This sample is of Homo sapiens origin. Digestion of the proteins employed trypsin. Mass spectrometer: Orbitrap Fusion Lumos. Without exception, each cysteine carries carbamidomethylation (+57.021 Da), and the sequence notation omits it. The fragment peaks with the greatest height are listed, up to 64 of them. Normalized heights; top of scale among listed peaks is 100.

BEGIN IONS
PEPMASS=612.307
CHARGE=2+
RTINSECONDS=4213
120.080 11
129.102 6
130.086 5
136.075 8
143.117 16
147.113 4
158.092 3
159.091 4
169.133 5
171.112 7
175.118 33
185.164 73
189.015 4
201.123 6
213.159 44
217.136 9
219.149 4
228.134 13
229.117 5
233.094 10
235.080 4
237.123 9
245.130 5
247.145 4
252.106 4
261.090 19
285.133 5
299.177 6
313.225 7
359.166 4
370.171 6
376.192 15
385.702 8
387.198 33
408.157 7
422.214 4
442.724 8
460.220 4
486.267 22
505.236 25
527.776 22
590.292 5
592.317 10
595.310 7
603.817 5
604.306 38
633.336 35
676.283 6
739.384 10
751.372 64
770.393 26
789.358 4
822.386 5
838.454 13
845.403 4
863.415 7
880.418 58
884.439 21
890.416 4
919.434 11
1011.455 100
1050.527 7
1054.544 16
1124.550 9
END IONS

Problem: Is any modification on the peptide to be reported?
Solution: No, nothing to report.

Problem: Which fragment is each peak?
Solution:
y1 +R: 175.12
y3 +NS: 376.19
y4 +E: 505.24
y5 +V: 604.31
y6 +F: 751.37
y7 +E: 880.42
y8 +M: 1011.46
y9 +L: 1124.55
b2 +VL: 213.16
y1-NH3: 158.09
y3-NH3: 359.17
a2: 185.16
int. VE-CO: 201.12
int. LM-CO: 217.14
int. FV-CO: 219.15
int. VE: 229.12
int. ME-CO: 233.09
int. LM: 245.13
int. FV: 247.15
int. ME: 261.09
int. MEF: 408.16
immonium F: 120.08

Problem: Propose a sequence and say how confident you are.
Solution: VLMEFVENSR
ID confidence: very strong